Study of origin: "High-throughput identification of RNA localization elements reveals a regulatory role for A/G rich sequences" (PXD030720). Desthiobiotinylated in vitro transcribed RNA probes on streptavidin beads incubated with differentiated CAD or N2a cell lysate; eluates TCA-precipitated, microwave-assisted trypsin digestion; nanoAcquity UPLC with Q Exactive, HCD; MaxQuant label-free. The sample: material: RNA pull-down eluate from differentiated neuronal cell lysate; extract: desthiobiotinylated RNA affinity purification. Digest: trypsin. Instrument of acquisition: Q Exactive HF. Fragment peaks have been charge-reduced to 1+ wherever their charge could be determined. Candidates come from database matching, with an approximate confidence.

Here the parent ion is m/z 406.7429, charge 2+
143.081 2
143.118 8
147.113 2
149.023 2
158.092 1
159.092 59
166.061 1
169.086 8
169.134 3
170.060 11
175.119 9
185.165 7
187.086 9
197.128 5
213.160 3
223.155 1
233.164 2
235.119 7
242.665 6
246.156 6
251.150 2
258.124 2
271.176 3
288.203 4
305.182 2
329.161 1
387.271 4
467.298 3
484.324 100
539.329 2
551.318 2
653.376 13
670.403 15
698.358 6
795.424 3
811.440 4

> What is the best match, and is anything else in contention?
AAWPVLR
Certainty: 99%

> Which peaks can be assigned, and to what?
484.324 is y4, 159.092 is imm(W), 670.403 is y5, 653.376 is y5-17, 175.119 is y1, 185.165 is internal VL-28, 242.665 is y4^2, 197.128 is internal PV, 288.203 is y2, 387.271 is y3, 467.298 is y4-17, 271.176 is y2-17, 169.134 is internal PV-28, 213.160 is internal VL, 143.081 is b2, 258.124 is internal AW, 158.092 is y1-17, 329.161 is b3

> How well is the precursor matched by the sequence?
The theoretical m/z is 406.7425, which gives an error of +1.0 ppm.

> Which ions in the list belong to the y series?
y1, y2, y3, y4 and y5.

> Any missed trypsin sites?
Zero.

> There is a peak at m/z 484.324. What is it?
For m/z 484.324, the assignment is y4: the last 4 residues (PVLR), charge 1+.